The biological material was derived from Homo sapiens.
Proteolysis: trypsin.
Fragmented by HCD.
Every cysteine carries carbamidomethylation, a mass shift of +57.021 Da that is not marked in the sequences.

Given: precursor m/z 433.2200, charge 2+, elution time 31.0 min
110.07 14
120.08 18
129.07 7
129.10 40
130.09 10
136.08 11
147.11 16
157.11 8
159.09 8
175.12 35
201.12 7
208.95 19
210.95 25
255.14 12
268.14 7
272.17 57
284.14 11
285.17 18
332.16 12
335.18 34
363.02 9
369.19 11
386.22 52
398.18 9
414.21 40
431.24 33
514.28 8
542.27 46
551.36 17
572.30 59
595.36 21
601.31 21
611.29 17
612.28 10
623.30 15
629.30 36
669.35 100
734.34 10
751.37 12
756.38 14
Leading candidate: (+42.01)-HGSRNPR
Probability: 90%
Also possible: none in contention
PTMs: acetylation on the N-terminus | Formula: C34H56N16O11 | Theoretical neutral mass: 864.4314 Da | Error: -6.9 ppm | Intensity explained: 36% | Bond coverage: 3 of 6 | Protein match: Filaggrin (FLG, P20930) | Residues: 1628-1634 | Residues whose order the peaks leave open: H1-R4
Fragment matches: 669.35 y(6)-NH3, 272.17 y(2), 386.22 y(3), 175.12 y(1), 335.18 y(6)-NH3++, 110.07 imm(H), 255.14 y(2)-NH3, 369.19 y(3)-NH3, 157.11 y(1)-H2O